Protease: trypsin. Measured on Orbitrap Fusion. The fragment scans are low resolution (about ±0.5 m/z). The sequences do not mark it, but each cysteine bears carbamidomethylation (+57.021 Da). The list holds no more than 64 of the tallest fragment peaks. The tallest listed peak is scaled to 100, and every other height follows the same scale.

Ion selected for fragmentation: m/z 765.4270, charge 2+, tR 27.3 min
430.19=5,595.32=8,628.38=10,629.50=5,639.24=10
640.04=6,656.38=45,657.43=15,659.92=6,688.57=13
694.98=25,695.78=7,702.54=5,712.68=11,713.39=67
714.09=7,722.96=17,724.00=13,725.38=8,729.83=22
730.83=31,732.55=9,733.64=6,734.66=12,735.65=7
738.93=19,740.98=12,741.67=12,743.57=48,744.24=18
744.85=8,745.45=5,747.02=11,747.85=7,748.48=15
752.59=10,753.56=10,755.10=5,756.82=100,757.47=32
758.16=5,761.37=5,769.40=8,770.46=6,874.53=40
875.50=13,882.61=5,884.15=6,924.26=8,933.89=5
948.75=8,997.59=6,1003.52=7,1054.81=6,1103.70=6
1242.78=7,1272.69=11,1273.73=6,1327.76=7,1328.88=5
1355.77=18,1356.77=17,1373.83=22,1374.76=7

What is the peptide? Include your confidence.
RTGLVEIPMGSTLR
P(correct): 99%
Alternatives: -

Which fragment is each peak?
628.38 (a6); 639.24 (b6-NH3); 656.38 (b6); 657.43 (b6 13C); 752.59 (b7-NH3); 756.82 (precursor-H2O^2+); 761.37 (y7); 769.40 (b7); 874.53 (y8); 875.50 (y8 13C); 997.59 (b9); 1003.52 (y9); 1242.78 (b12); 1272.69 (y12); 1273.73 (y12 13C); 1327.76 (a13); 1355.77 (b13); 1356.77 (b13 13C); 1373.83 (y13); 1374.76 (y13 13C)

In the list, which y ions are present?
y7, y8, y9, y12 and y13.